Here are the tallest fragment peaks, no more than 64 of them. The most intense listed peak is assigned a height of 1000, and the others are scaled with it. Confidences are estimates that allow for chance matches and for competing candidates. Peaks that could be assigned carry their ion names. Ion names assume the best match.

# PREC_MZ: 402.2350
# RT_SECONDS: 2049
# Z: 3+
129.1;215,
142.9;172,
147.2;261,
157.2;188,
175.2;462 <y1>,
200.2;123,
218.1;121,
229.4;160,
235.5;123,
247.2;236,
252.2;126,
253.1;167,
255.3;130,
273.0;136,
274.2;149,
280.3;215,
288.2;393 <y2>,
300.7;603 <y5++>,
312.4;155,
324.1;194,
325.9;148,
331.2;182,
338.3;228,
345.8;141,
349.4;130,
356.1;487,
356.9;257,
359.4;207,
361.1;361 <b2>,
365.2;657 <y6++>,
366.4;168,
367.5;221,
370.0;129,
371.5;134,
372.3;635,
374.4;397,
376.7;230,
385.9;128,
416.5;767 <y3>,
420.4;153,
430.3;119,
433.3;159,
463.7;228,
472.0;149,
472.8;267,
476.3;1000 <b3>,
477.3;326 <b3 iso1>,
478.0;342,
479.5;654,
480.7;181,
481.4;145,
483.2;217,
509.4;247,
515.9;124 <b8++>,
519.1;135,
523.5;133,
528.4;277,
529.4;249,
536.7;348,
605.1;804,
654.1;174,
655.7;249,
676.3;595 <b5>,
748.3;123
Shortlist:
#1 [Carbamidomethyl]-RFDEAIKLR (70%)
#2 anything else (30%)

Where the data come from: Source organism: Mus musculus. The study maps proteins that bind the cardiac ryanodine receptor RyR2 in mouse ventricles and asks how phosphorylation at serine 2814 changes these interactions. Wild-type ventricular lysates were pulled down with anti-RyR2 antibody, IgG isotype control or beads only. Parallel anti-RyR2 pull-downs were done from wild-type, S2814A (non-phosphorylatable) and S2814D (phosphomimetic) knock-in mice. Digestion enzyme: trypsin. Which instrument and fragmentation? LTQ Orbitrap Discovery and CID. Fragments were measured at unit resolution, so match them within 0.5 m/z.